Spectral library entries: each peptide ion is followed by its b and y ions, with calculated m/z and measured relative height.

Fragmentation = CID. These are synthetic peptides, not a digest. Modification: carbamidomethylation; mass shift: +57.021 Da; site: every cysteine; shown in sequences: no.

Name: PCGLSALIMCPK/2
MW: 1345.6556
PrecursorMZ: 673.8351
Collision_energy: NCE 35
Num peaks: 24
244.166 24 y2
258.091 22 b2
315.112 20 b3
381.206 1 y6^2+
404.196 28 y3
428.196 27 b4
460.241 2 y8^2+
515.228 10 b5
535.237 40 y4
545.293 3 y10^2+
586.265 12 b6
625.309 19 y11^2+
648.321 42 y5
699.349 19 b7
761.405 38 y6
812.433 20 b8
832.442 38 y7
919.474 93 y8
943.474 18 b9
1032.558 13 y9
1089.579 100 y10
1103.505 66 b10
1200.557 3 b11
1249.610 16 y11

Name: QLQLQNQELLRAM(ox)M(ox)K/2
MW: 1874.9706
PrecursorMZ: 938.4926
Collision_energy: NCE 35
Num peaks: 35
294.148 5 y2
370.208 9 b3
441.184 6 y3
483.293 8 b4
512.221 10 y4
512.270 10 y8^2+
576.299 2 y9^2+
611.351 2 b5
633.321 4 y10^2+
668.322 26 y5
682.886 2 b11^2+
697.350 4 y11^2+
718.404 5 b12^2+
725.394 3 b6
753.892 12 y12^2+
781.406 17 y6
791.922 15 b13^2+
817.921 31 y13^2+
853.453 6 b7
865.440 100 b14^2+
874.463 89 y14^2+
894.490 28 y7
982.495 4 b8
1023.533 11 y8
1095.579 7 b9
1151.591 9 y9
1208.663 6 b10
1265.634 22 y10
1364.765 18 b11
1393.693 11 y11
1435.802 11 b12
1506.777 7 y12
1582.837 5 b13
1634.835 1 y13
1729.872 1 b14

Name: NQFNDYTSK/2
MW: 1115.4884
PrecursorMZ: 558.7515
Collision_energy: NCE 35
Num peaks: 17
234.145 3 y2
243.109 63 b2
307.145 1 y5^2+
335.193 7 y3
364.167 5 y6^2+
390.177 15 b3
498.256 16 y4
501.730 98 y8^2+
504.220 14 b4
613.283 10 y5
619.247 35 b5
727.326 22 y6
782.310 6 b6
874.394 100 y7
883.358 4 b7
970.390 11 b8
1002.453 5 y8

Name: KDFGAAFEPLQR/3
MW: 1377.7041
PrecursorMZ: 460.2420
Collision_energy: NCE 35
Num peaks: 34
175.119 3 y1
196.102 1 b3^2+
208.634 1 y3^2+
224.613 1 b4^2+
244.129 1 b2
257.161 70 y4^2+
260.132 1 b5^2+
295.650 2 b6^2+
303.178 7 y2
321.682 6 y5^2+
369.184 15 b7^2+
391.198 2 b3
395.216 15 y6^2+
416.262 8 y3
430.735 3 y7^2+
433.706 70 b8^2+
448.219 2 b4
466.253 1 y8^2+
482.232 2 b9^2+
494.764 1 y9^2+
513.314 100 y4
519.256 11 b5
538.774 3 b10^2+
590.293 29 b6
602.803 5 b11^2+
625.812 2 y11^2+
642.357 14 y5
737.362 13 b7
789.425 2 y6
860.462 1 y7
866.404 21 b8
931.500 1 y8
963.457 1 b9
1076.541 1 b10

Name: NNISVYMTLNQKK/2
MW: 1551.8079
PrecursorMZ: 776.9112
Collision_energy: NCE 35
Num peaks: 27
229.093 9 b2
275.208 2 y2
342.177 26 b3
366.224 1 y6^2+
403.266 3 y3
429.209 5 b4
513.276 2 y8^2+
517.309 18 y4
528.278 3 b5
562.810 3 y9^2+
606.326 7 y10^2+
630.393 16 y5
662.868 20 y11^2+
691.341 8 b6
719.890 11 y12^2+
731.441 32 y6
822.381 4 b7
862.482 39 y7
923.429 5 b8
1025.545 100 y8
1036.513 3 b9
1124.613 27 y9
1150.556 2 b10
1211.645 95 y10
1278.615 4 b11
1324.729 11 y11
1406.710 4 b12

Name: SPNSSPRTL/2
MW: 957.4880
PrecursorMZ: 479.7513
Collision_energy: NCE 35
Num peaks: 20
185.092 28 b2
233.150 11 y2
287.171 2 y5^2+
299.135 24 b3
330.687 2 y6^2+
363.680 3 b7^2+
386.167 40 b4
387.709 18 y7^2+
389.251 11 y3
414.204 81 b8^2+
436.235 96 y8^2+
473.199 10 b5
486.303 100 y4
570.252 30 b6
573.336 95 y5
660.367 85 y6
726.353 8 b7
774.410 58 y7
827.401 6 b8
871.463 1 y8

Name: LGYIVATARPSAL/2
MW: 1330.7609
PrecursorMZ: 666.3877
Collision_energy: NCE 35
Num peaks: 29
203.139 1 y2
290.171 2 y3
334.176 12 b3
358.208 1 y7^2+
387.224 65 y4
443.261 1 y9^2+
447.260 11 b4
473.279 3 b9^2+
521.806 1 b10^2+
543.325 43 y5
546.329 31 b5
565.322 5 b11^2+
581.335 4 y11^2+
600.840 32 b12^2+
609.846 8 y12^2+
614.362 37 y6
617.366 28 b6
715.410 41 y7
718.413 14 b7
786.447 61 y8
789.451 15 b8
885.515 37 y9
945.552 100 b9
998.599 7 y10
1042.604 1 b10
1129.636 1 b11
1161.663 1 y11
1200.674 1 b12
1218.684 1 y12

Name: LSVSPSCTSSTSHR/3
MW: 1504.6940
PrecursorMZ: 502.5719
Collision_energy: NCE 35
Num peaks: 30
156.593 1 y2^2+
175.119 1 y1
200.109 1 y3^2+
201.123 8 b2
250.632 1 y4^2+
294.148 1 y5^2+
300.192 1 b3
312.178 1 y2
387.224 4 b4
388.188 2 y7^2+
399.210 1 y3
468.204 1 y8^2+
484.277 9 b5
500.258 1 y4
511.720 1 y9^2+
560.246 32 y10^2+
571.309 1 b6
587.290 1 y5
603.762 56 y11^2+
653.296 100 y12^2+
666.298 1 b13^2+
674.322 1 y6
696.812 32 y13^2+
731.339 1 b7
775.369 1 y7
832.387 1 b8
919.419 1 b9
935.400 1 y8
1006.451 1 b10
1119.485 1 y10

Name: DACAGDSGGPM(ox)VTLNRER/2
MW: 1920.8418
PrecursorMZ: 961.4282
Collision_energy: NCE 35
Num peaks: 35
304.162 1 y2
347.102 1 b3
418.139 1 b4
460.263 1 y3
475.161 1 b5
566.301 1 y9^2+
574.306 1 y4
590.188 2 b6
623.322 2 y11^2+
666.838 100 y12^2+
677.220 2 b7
687.390 1 y5
724.352 1 y13^2+
734.241 1 b8
752.862 1 y14^2+
788.381 3 y15^2+
788.437 3 y6
791.262 1 b9
809.851 1 b16^2+
868.396 3 y16^2+
874.372 3 b17^2+
887.506 4 y7
903.915 83 y17^2+
1035.351 1 b11
1131.594 1 y9
1134.419 1 b12
1188.615 1 y10
1235.467 1 b13
1245.637 1 y11
1332.669 1 y12
1348.551 1 b14
1462.594 1 b15
1504.717 1 y14
1618.695 1 b16
1747.737 3 b17